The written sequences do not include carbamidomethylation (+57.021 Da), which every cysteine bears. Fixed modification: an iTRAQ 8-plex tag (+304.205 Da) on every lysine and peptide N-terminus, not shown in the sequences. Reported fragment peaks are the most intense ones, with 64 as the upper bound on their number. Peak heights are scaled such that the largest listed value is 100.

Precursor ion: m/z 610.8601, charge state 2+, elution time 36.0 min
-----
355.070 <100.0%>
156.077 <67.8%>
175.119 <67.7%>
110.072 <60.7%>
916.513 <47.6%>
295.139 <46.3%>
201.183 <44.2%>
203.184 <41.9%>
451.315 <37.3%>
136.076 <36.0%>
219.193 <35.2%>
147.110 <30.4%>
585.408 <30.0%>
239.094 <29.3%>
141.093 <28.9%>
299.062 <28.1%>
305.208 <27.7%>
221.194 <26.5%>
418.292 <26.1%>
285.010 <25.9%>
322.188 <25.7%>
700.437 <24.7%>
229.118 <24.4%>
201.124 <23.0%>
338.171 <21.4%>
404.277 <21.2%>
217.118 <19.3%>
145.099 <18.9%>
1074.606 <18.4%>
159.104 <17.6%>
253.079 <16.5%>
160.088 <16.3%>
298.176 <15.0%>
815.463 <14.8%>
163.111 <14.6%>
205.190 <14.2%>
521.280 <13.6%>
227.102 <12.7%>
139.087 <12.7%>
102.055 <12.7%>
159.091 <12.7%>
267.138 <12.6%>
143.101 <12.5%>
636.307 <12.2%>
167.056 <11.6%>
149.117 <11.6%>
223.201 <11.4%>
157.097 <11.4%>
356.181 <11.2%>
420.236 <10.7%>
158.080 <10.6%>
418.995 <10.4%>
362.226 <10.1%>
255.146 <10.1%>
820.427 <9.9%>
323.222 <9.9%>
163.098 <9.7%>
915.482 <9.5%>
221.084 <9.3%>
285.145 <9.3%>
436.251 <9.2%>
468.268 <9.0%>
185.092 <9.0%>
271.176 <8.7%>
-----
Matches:
* ESDLIALR - 60%
Peak labels: 102.055 = imm E, 175.119 = y1+, 271.176 = y2-NH3+, 585.408 = y5+, 700.437 = y6+

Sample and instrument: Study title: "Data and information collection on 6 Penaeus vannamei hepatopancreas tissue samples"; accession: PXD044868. Organism: Penaeus vannamei. The sample: material: hepatopancreas; treatment: white spot syndrome virus infection; time: 12 h post infection. Peptides were produced with trypsin as the protease. Acquired on Q Exactive HF.